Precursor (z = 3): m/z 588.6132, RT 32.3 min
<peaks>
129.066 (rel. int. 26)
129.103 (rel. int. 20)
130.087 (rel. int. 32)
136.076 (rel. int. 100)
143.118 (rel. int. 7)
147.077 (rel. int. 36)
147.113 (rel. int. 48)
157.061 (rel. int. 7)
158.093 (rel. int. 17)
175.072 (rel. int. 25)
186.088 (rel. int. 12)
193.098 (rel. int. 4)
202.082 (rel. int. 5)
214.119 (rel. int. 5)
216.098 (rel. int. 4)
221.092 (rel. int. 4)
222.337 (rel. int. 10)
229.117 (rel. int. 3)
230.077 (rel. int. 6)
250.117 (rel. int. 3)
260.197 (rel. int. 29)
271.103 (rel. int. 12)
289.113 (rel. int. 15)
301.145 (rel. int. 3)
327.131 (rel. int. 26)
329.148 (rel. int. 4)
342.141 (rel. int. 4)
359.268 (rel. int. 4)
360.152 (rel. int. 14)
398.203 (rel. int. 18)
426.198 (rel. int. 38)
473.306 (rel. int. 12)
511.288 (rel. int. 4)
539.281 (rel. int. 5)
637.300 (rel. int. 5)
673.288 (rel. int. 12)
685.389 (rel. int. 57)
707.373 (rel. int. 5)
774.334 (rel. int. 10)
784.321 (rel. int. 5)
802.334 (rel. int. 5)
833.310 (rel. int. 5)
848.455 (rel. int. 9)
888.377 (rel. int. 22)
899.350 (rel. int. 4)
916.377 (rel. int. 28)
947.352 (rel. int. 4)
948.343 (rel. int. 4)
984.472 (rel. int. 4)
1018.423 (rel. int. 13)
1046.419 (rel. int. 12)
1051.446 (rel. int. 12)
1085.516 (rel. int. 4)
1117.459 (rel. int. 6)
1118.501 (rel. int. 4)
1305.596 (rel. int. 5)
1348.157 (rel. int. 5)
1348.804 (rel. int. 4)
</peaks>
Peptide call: not identified
Neutral mass: 1762.818 Da

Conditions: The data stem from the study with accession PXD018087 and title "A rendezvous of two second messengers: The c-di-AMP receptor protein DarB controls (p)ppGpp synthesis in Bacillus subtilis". In terms of species, the sample is from Bacillus subtilis subsp. subtilis str. 168. Pull-down eluates separated by SDS-PAGE; gel bands in-gel trypsin digested, C18 StageTip cleanup; nano-RSLC on Acclaim PepMap C18 50 cm column; Q Exactive HF or LTQ Orbitrap Velos, data-dependent top10 HCD. The sample: strain: 168; material: affinity pull-down eluate; extract: SDS-PAGE gel band, in-gel trypsin digest. The protein sample was treated with trypsin for digestion. Fragmentation used: HCD.